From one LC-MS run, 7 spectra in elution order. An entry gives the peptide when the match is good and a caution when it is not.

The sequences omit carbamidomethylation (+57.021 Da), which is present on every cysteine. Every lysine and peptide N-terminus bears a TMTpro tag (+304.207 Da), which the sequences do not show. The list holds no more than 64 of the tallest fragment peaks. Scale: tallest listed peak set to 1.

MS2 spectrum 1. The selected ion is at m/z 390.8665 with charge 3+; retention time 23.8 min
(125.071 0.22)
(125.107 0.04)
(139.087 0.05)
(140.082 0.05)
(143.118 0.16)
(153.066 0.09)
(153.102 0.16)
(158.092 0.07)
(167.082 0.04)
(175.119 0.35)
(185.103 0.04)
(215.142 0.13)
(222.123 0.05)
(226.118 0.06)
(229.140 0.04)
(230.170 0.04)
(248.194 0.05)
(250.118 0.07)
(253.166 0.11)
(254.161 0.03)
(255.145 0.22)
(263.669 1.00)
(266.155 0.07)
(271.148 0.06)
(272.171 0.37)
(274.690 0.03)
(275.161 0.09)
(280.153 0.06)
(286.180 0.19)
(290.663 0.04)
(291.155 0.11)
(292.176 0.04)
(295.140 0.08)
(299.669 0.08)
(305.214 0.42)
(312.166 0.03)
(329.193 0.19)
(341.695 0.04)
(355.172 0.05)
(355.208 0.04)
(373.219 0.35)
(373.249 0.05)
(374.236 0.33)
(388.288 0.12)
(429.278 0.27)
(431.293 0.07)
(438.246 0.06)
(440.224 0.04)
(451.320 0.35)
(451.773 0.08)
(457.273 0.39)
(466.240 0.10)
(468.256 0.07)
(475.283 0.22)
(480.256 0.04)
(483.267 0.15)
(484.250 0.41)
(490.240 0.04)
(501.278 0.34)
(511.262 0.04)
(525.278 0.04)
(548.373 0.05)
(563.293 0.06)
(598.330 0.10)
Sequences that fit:
* S[Phospho]TPQTPR 65%
* ST[Phospho]PQTPR 35%
The doubt is over which residue is modified.
Fragment annotation, assuming the first: 175.12 (y1) | 272.17 (y2) | 373.22 (y3) | 501.28 (y4) | 598.33 (y5) | 299.67 (y5^2) | 158.09 (y1-NH3) | 254.16 (y2-H2O) | 255.15 (y2-NH3) | 355.21 (y3-H2O) | 483.27 (y4-H2O) | 484.25 (y4-NH3) | 290.66 (y5-H2O^2) | 291.16 (y5-NH3^2) | 475.28 (b2-H3PO4) | 305.21 (cleaved tag)

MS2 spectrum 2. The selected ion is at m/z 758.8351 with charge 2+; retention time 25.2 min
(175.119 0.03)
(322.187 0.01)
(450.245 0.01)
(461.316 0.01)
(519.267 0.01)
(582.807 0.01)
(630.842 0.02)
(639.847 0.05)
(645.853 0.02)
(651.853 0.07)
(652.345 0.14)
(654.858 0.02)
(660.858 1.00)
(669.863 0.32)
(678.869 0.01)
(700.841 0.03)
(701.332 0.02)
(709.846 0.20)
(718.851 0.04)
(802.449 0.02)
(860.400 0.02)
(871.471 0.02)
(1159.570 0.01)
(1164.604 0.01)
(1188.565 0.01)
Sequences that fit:
* RS[Phospho]QGSS[Phospho]QFR 50%
* RSQGS[Phospho]S[Phospho]QFR 40%
The doubt is over which residue is modified.
Fragment annotation, assuming the first: 175.12 (y1) | 322.19 (y2) | 450.25 (y3) | 461.32 (b1) | 519.27 (y4-H3PO4) | 802.45 (b5-H3PO4) | 709.85 (precursor-H3PO4^2)

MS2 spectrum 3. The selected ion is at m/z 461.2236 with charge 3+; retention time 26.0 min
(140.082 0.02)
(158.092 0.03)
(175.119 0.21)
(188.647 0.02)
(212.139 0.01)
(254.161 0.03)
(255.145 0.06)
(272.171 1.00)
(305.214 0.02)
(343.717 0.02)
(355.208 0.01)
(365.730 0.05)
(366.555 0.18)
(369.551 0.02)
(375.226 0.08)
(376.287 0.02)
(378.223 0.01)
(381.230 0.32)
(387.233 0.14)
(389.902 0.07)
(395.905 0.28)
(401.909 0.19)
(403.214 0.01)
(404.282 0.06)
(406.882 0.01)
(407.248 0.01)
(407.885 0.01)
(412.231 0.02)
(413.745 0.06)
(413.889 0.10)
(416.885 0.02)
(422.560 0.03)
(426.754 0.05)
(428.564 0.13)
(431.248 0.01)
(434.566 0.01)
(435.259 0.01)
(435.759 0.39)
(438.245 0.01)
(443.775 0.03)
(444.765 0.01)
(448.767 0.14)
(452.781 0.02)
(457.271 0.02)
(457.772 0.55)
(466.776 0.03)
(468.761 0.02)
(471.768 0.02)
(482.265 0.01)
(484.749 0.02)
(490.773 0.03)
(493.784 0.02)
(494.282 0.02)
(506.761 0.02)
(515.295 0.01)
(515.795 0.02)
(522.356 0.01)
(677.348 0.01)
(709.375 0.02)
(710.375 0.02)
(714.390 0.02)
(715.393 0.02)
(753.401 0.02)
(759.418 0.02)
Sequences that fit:
* VTS[Phospho]RTT[Phospho]PR 55%
* VT[Phospho]SRTT[Phospho]PR 40%
The doubt is over which residue is modified.
Fragment annotation, assuming the first: 175.12 (y1) | 272.17 (y2) | 404.28 (b1) | 158.09 (y1-NH3) | 254.16 (y2-H2O) | 255.15 (y2-NH3) | 355.21 (y3-H3PO4) | 365.73 (b4-H3PO4^2) | 506.76 (b6-H3PO4^2) | 376.29 (a1) | 428.56 (precursor-H3PO4^3) | 305.21 (cleaved tag)

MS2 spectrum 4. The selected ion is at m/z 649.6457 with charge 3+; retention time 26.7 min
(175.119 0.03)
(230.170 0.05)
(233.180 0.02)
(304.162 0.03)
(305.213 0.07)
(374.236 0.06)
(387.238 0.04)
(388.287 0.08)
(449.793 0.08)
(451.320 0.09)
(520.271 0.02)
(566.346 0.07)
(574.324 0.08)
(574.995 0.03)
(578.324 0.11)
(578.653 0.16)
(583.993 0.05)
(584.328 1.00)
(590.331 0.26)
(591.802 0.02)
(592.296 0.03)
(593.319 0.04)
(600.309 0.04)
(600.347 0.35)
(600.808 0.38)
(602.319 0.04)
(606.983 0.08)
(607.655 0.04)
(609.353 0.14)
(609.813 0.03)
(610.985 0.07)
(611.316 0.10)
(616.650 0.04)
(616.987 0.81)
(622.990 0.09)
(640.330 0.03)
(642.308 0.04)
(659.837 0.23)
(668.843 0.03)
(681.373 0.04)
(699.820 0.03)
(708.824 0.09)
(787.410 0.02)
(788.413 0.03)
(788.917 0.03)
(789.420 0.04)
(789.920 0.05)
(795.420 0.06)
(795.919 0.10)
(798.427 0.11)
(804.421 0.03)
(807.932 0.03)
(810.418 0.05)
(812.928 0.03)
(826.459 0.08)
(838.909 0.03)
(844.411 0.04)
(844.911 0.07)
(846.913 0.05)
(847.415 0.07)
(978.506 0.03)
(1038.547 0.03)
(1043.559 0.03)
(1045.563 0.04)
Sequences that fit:
* RS[Phospho]SRS[Phospho]VEDDK 60%
* RSS[Phospho]RS[Phospho]VEDDK 35%
The doubt is over which residue is modified.
Fragment annotation, assuming the first: 451.32 (y1) | 566.35 (y2) | 681.37 (y3) | 810.42 (y4) | 978.51 (y6-H3PO4) | 611.32 (y8-H3PO4^2) | 387.24 (b4-H3PO4^2) | 520.27 (b6-H3PO4^2) | 642.31 (b8-H3PO4^2) | 699.82 (b9-H3PO4^2) | 600.31 (a2) | 616.99 (precursor-H3PO4^3) | 305.21 (cleaved tag)

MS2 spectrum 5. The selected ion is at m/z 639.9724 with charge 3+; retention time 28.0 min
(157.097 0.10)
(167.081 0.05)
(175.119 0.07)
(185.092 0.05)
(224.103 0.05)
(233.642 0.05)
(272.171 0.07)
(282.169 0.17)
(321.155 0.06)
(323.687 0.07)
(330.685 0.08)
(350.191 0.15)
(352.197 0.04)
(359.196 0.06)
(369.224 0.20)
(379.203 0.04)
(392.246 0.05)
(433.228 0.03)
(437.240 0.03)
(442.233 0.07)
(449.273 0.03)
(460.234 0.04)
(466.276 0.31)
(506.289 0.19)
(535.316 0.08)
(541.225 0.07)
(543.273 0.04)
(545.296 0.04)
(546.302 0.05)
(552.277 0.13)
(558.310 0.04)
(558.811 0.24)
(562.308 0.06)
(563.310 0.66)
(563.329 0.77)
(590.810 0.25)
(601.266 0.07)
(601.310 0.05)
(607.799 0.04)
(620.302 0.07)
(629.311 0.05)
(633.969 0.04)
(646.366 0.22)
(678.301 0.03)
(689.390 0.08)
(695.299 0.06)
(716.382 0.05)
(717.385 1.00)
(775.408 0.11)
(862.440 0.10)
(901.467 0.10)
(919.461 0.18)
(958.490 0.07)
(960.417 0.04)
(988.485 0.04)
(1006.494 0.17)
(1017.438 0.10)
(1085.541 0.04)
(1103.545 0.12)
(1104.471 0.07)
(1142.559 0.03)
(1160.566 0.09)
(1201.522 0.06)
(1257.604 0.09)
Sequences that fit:
* SGGGPGPSGSET[Phospho]PPPPR 99%
Elemental formula: C72[13C]7H126N21[15N]2O30P
Bonds covered: 12 of 16
Fragment annotation: 175.12 (y1) | 272.17 (y2) | 369.22 (y3) | 466.28 (y4) | 233.64 (y4^2) | 563.33 (y5) | 282.17 (y5^2) | 960.42 (y8) | 1017.44 (y9) | 1104.47 (y10) | 1201.52 (y11) | 601.27 (y11^2) | 678.30 (y13^2) | 392.25 (b1) | 506.29 (b3) | 563.31 (b4) | 717.39 (b6) | 901.47 (b8) | 958.49 (b9) | 352.20 (y3-NH3) | 546.30 (y5-NH3) | 646.37 (y6-H3PO4) | 323.69 (y6-H3PO4^2) | 775.41 (y7-H3PO4) | 862.44 (y8-H3PO4) | 919.46 (y9-H3PO4) | 460.23 (y9-H3PO4^2) | 1006.49 (y10-H3PO4) | 1103.55 (y11-H3PO4) | 552.28 (y11-H3PO4^2) | 1160.57 (y12-H3PO4) | 629.31 (y13-H3PO4^2) | 545.30 (b4-H2O) | 1257.60 (b12-H3PO4) | 535.32 (a4) | 689.39 (a6) | 633.97 (precursor-H2O^3) | 157.10 (internal PS-CO) | 167.08 (internal PS-H2O) | 185.09 (internal PS)

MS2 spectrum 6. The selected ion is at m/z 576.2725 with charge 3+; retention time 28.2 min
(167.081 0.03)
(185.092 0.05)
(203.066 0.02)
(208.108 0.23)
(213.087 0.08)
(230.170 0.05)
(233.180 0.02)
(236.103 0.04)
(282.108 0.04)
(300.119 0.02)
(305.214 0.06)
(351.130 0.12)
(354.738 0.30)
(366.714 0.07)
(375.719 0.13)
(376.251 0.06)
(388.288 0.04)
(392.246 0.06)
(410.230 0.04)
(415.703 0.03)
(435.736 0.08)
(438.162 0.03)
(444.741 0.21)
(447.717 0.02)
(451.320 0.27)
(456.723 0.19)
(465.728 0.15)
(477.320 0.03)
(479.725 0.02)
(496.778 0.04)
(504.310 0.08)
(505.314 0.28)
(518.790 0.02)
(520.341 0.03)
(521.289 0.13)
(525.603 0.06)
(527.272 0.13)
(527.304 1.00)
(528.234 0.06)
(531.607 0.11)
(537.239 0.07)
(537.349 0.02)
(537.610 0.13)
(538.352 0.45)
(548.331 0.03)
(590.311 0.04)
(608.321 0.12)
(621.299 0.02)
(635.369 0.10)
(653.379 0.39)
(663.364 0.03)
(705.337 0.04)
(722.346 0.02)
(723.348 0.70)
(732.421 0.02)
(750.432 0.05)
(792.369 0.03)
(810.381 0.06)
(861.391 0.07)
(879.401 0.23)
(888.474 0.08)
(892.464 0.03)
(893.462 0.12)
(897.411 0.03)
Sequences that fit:
* SESDSS[Phospho]PDSK 99%
Elemental formula: C55[13C]14H114N13[15N]4O31P
Bonds covered: 9 of 9
Fragment annotation: 451.32 (y1) | 538.35 (y2) | 653.38 (y3) | 750.43 (y4) | 375.72 (y4^2) | 392.25 (b1) | 521.29 (b2) | 608.32 (b3) | 723.35 (b4) | 810.38 (b5) | 520.34 (y2-H2O) | 635.37 (y3-H2O) | 732.42 (y4-H2O) | 366.71 (y4-H2O^2) | 410.23 (y5-H3PO4^2) | 590.31 (b3-H2O) | 705.34 (b4-H2O) | 792.37 (b5-H2O) | 879.40 (b6-H3PO4) | 185.09 (internal PD-CO) | 203.07 (internal SD) | 213.09 (internal PD) | 282.11 (internal PDS-H2O) | 300.12 (internal PDS) | 305.21 (cleaved tag)

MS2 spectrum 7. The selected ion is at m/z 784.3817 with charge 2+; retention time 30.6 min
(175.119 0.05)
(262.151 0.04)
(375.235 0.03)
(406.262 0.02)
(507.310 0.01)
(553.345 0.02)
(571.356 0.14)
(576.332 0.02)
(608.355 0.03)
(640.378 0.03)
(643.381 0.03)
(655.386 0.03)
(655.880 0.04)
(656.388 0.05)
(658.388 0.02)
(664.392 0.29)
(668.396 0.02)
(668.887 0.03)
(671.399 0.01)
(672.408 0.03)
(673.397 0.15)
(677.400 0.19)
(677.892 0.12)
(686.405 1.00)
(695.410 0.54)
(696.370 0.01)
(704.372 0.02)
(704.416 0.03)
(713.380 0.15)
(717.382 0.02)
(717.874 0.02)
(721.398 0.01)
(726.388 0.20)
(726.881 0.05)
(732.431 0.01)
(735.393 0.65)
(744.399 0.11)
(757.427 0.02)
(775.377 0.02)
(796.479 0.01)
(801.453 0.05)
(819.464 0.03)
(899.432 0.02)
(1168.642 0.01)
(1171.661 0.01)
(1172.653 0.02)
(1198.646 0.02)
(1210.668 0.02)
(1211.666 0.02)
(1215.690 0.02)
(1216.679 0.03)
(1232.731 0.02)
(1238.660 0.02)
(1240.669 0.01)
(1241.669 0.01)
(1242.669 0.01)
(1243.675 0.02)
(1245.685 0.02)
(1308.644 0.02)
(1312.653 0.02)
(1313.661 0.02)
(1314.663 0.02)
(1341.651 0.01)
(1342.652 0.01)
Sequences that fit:
* TTS[Phospho]RS[Phospho]PVLSR 95%
Elemental formula: C53[13C]7H109N17[15N]2O25P2
Bonds covered: 6 of 9
Fragment annotation: 175.12 (y1) | 262.15 (y2) | 375.24 (y3) | 571.36 (y5) | 406.26 (b1) | 507.31 (b2) | 553.35 (y5-H2O) | 640.38 (y6-H3PO4) | 796.48 (y7-H3PO4) | 576.33 (b3-H3PO4) | 732.43 (b4-H3PO4) | 899.43 (b5-H3PO4) | 735.39 (precursor-H3PO4^2) | 775.38 (precursor-H2O^2)

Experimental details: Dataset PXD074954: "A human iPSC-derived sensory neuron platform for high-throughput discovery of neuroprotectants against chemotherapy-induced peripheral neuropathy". The sample was taken from Homo sapiens. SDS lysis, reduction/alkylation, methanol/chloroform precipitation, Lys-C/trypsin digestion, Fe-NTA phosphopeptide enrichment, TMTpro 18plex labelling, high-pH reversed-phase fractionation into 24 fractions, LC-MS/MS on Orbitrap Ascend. Sample details: run type: fraction series; extract: Fe-NTA phosphopeptide enrichment; fraction: 19. The peptides come from proteins digested with trypsin. Instrument: Orbitrap Ascend, HCD.